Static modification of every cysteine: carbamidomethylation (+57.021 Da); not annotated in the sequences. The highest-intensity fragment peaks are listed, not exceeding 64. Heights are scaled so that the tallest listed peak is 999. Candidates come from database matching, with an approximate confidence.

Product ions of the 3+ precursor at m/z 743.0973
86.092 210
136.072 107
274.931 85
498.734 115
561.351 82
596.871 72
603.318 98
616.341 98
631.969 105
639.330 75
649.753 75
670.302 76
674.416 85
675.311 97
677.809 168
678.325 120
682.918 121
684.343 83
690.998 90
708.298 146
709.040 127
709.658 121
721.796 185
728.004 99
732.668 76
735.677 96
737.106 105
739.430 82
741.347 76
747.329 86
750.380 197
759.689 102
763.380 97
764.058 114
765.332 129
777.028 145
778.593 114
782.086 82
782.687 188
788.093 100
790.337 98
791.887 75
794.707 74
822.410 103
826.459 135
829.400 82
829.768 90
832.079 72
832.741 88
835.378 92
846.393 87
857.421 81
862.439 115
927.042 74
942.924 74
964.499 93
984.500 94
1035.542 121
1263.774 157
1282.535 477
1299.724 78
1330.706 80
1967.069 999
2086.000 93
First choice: KKPISIGLLGNAATIFDELAR
Confidence: highly likely, 90%
Alternatives: n/a
PTMs: none | Elemental formula: C101H171N27O29 | Theoretical neutral mass: 2226.2736 Da | Bond coverage: 7 of 20 | Measured neutral mass: 2226.270 Da | Order not fixed by the main ion series: K1-L9, G10-N11, D17-R21
Marked peaks:
* 603.32 = y5
* 750.38 = y6
* 964.50 = y8
* 1035.54 = y9
* 639.33 = y12++
* 561.35 = b11++
* 596.87 = b12++
* 1263.77 = b13
* 682.92 = b14++
* 674.42 = b14-NH3++
* 737.11 = p-H2O+++

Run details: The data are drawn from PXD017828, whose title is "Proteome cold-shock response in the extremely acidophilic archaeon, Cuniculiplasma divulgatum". Sample from Cuniculiplasma divulgatum. Sample conditions: strain: S5 (JCM 30642T); material: cells; medium: modified DSMZ medium 88. Enzyme used for proteolysis: trypsin.